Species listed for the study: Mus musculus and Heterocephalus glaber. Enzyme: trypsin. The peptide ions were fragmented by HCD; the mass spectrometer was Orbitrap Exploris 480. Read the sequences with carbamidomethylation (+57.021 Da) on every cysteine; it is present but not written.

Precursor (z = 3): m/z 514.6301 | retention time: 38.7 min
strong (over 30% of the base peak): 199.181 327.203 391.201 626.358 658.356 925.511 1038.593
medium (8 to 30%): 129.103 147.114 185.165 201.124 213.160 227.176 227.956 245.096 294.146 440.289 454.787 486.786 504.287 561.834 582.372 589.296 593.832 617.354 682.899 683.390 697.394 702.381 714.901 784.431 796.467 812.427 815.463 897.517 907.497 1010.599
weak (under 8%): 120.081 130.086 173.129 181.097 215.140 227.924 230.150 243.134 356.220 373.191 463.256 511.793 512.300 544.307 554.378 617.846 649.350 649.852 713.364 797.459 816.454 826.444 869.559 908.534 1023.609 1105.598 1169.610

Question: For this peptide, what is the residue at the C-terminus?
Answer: K = lysine.

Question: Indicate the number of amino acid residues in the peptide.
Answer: Residues: 13.

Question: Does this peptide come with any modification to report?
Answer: The answer is yes: oxidation on M12.

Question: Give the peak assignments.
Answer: y1 at 147.114 | y2 at 294.146 | y3 at 391.201 | y4 at 504.287 | y8(2+) at 486.786 | y9(2+) at 544.307 | y10(2+) at 593.832 | y11(2+) at 658.356 | y12(2+) at 714.901 | b2 at 227.176 | b3 at 356.220 | b9 at 1038.593 | y1-H2O at 129.103 | y1-NH3 at 130.086 | y2-CH4SO at 230.150 | y3-CH4SO at 327.203 | y3-H2O at 373.191 | y4-CH4SO at 440.289 | y8-CH4SO(2+) at 454.787 | y9-CH4SO(2+) at 512.300 | y10-CH4SO(2+) at 561.834 | y11-CH4SO(2+) at 626.358 | y11-H2O(2+) at 649.350 | y11-NH3(2+) at 649.852 | y12-CH4SO(2+) at 682.899 | a2 at 199.181 | a9 at 1010.599

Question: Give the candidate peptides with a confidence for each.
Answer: LLEVDNRVVLPM[Oxidation]K
Confidence: 99%
Next best: -

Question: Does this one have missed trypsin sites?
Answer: 1 missed: after R7.

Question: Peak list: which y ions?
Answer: y1, y2, y3, y4, y8, y9, y10, y11 and y12.